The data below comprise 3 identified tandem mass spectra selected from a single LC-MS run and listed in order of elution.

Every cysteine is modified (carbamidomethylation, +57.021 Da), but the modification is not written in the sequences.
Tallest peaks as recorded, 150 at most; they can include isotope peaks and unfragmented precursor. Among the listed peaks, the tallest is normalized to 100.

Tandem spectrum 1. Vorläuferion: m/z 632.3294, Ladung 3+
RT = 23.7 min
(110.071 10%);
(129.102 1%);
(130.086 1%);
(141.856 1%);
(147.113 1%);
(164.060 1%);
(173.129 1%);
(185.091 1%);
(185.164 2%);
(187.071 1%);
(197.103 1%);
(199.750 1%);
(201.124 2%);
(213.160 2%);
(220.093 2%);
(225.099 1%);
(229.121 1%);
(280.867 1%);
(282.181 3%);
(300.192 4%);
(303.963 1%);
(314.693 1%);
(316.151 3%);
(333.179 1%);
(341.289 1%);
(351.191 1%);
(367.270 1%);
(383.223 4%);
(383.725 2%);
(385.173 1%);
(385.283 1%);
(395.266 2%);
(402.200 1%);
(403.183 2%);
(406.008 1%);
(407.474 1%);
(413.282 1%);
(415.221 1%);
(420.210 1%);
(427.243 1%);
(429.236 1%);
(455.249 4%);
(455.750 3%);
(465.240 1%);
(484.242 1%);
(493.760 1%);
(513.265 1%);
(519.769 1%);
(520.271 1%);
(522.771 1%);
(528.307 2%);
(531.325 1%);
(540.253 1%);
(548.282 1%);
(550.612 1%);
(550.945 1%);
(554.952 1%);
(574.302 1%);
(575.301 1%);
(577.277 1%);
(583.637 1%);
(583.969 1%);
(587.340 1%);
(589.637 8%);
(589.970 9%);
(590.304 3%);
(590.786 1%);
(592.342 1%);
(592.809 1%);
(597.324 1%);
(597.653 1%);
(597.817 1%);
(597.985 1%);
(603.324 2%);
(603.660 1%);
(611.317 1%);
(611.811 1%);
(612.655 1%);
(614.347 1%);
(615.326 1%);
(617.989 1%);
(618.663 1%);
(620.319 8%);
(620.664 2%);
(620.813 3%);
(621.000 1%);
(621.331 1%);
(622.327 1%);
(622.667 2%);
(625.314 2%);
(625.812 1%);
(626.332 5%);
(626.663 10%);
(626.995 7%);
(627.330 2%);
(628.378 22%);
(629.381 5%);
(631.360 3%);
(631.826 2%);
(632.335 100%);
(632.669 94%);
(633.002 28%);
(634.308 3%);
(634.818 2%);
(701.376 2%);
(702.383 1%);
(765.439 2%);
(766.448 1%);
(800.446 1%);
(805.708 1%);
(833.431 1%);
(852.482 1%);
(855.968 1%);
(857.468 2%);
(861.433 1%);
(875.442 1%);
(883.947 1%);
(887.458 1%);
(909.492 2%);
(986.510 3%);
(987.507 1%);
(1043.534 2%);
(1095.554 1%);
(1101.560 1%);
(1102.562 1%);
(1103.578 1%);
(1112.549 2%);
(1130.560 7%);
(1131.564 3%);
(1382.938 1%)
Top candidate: SPFRVNVGEGSHPERVK
Reliability: 0.90
Lower-ranked matches: none
Matched intensity: 77% | Source protein: Filamin-C (FLNC, Q14315) | Neutral mass: 1893.966 Da
Fragment annotation:
y1 147.113
y4 531.325
y5 628.378
y5++ 314.693
y6 765.439
y6++ 383.223
y7 852.482
y8 909.492
y8++ 455.249
y9++ 519.769
y10 1095.554
y10++ 548.282
y11++ 597.817
y15++ 855.968
y16+++ 603.324
b2 185.091
b5 587.340
b6 701.376
b6++ 351.191
b7 800.446
b8 857.468
b8++ 429.236
b9 986.510
b9++ 493.760
b10 1043.534
b11 1130.560
b12++ 634.308
y1-H2O 129.102
y1-NH3 130.086
b10-H2O++ 513.265
b11-H2O 1112.549
b12-H2O++ 625.314
a11 1102.562
prec-H2O+++ 626.332
prec-NH3+++ 626.663
prec+++ 632.335
int. GE 187.071
int. SH-CO 197.103
int. SH 225.099
int. PFRVN 614.347
immonium H 110.071
y6++ M+1 383.725
y8++ M+1 455.750
y16+++ M+1 603.660
b12-H2O++ M+1 625.812
prec-NH3+++ M+1 626.995
prec-NH3+++ M+2 627.330
y5 M+1 629.381
prec+++ M+1 632.669
prec+++ M+2 633.002
b6 M+1 702.383
y6 M+1 766.448
b9 M+1 987.507
b11 M+1 1131.564

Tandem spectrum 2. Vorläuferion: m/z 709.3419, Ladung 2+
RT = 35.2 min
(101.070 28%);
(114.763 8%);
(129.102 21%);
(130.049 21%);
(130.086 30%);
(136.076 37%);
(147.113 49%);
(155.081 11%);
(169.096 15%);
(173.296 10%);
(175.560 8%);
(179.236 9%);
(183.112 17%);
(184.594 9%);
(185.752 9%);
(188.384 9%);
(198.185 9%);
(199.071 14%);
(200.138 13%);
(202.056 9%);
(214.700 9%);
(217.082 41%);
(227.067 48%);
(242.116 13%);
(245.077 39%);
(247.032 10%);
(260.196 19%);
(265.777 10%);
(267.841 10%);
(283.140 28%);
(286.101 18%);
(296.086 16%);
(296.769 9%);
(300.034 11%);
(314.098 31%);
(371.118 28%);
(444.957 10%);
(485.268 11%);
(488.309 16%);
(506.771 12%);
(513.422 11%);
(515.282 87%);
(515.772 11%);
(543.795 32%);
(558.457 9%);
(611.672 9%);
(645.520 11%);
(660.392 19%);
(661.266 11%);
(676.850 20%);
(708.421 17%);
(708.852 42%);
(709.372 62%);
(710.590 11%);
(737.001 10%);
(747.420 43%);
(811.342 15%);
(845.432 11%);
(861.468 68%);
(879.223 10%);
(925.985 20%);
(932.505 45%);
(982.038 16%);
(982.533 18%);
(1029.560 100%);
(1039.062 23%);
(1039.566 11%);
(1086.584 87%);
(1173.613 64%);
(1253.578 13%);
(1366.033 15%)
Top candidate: [Acetyl]-DSSGPANSTADLLK
Reliability: 0.99
Lower-ranked matches: none
Matched intensity: 59% | Source protein: Tensin-1 (TNS1, Q9HBL0) | Neutral mass: 1416.669 Da
Fragment annotation:
y1 147.113
y2 260.196
y4 488.309
y6 660.392
y7 747.420
y8 861.468
y9 932.505
y10 1029.560
y10++ 515.282
y11 1086.584
y11++ 543.795
y12 1173.613
b2 245.077
y1-H2O 129.102
y1-NH3 130.086
y10-NH3++ 506.771
b2-H2O 227.067
b3-H2O 314.098
b4-H2O 371.118
a1 130.049
a2 217.082
int. GP 155.081
int. PA 169.096
int. SGP 242.116
int. PAN 283.140

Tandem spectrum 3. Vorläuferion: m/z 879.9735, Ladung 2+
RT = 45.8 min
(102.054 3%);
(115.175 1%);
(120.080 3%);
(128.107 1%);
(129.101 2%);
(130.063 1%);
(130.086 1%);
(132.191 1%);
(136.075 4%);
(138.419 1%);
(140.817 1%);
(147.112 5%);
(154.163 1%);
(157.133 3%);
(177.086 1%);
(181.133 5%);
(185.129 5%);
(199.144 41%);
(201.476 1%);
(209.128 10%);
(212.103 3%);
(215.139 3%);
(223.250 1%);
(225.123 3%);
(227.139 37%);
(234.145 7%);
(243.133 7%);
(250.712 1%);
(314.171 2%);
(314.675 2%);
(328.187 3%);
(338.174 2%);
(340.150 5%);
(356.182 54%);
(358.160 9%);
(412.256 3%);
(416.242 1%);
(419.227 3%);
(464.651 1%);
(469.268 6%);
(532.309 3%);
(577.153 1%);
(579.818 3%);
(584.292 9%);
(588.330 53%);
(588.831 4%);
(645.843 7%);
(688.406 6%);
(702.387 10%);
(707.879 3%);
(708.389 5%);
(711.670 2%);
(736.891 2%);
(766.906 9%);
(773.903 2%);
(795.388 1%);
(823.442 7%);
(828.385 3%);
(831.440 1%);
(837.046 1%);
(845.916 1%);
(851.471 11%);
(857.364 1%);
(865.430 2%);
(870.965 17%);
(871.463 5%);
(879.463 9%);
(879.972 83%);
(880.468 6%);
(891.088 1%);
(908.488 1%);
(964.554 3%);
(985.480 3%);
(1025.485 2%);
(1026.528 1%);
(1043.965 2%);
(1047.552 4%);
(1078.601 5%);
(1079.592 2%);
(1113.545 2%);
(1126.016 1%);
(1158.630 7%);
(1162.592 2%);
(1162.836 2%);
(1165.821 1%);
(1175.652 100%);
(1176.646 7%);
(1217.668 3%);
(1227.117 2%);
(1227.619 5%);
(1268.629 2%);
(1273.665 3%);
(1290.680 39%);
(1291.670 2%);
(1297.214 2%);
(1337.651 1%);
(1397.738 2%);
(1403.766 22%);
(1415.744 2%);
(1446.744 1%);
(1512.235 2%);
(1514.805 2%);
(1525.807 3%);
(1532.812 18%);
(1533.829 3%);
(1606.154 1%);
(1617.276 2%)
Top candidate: [Acetyl]-ALELDPNLYRIGQSK
Reliability: 0.99
Lower-ranked matches: none
Matched intensity: 84% | Neutral mass: 1757.932 Da
Fragment annotation:
y1 147.112
y2 234.145
y4 419.227
y5 532.309
y6 688.406
y7 851.471
y8 964.554
y9 1078.601
y10 1175.652
y10++ 588.330
y11 1290.680
y11++ 645.843
y12 1403.766
y12++ 702.387
y13 1532.812
y13++ 766.906
y14++ 823.442
b2 227.139
b3 356.182
b4 469.268
b5 584.292
b7 795.388
b12 1397.738
b13 1525.807
y1-H2O 129.101
y1-NH3 130.086
y10-NH3 1158.630
y10-NH3++ 579.818
y11-NH3 1273.665
y13-H2O 1514.805
b2-H2O 209.128
b3-H2O 338.174
a2 199.144
a3 328.187
prec-H2O++ 870.965
prec++ 879.972
int. PN 212.103
int. LE-CO 215.139
int. LE-H2O 225.123
int. LE 243.133
int. ELD-H2O 340.150
int. ELD 358.160
immonium E 102.054
immonium Y 136.075
y10++ M+1 588.831
prec-H2O++ M+1 871.463
prec++ M+1 880.468
y10 M+1 1176.646

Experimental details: The biological source of the sample is Homo sapiens. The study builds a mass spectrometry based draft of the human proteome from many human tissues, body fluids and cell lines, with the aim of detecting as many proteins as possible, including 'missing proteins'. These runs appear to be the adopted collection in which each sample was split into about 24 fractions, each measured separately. Cleaved with trypsin. Fragmentation mode: HCD.